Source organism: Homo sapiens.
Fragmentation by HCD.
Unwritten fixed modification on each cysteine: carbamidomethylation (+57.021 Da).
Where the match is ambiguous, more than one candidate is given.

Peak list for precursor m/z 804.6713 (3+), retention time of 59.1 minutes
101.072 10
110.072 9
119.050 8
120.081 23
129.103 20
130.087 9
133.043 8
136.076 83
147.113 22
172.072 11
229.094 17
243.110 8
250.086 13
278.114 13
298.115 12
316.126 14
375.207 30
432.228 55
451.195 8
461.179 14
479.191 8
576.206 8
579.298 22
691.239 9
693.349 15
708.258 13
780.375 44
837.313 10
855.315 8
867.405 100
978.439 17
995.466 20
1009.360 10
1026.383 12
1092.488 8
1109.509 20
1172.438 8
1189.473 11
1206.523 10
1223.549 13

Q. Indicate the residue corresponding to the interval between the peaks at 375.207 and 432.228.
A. For a gap of 57.021, the match is glycine (G), with residue mass 57.021.

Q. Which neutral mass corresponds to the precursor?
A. Multiplying (m/z − 1.00728) by 3 gives a neutral mass of 2410.992 Da.

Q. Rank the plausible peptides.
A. GGGGSYNDFGNYNNQSSNFGPMK (very strong)

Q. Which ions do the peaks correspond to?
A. imm. Q = 101.072, imm. F = 120.081, y(1)-18 = 129.103, y(1)-17 = 130.087, imm. Y = 136.076, y(1) = 147.113, b(3) = 172.072, b(4) = 229.094, internal NQ = 243.110, internal YN = 278.114, b(5)-18 = 298.115, b(5) = 316.126, y(3) = 375.207, y(4) = 432.228, a(6) = 451.195, b(6)-18 = 461.179, b(6) = 479.191, b(7)-17 = 576.206, y(5) = 579.298, b(8)-17 = 691.239, y(6) = 693.349, b(8) = 708.258, y(7) = 780.375, b(9)-18 = 837.313, y(8) = 867.405, y(9)-17 = 978.439, y(9) = 995.466, b(11)-17 = 1009.360, b(11) = 1026.383, y(10)-17 = 1092.488, y(10) = 1109.509, b(12)-17 = 1172.438, y(11)-17 = 1206.523, y(11) = 1223.549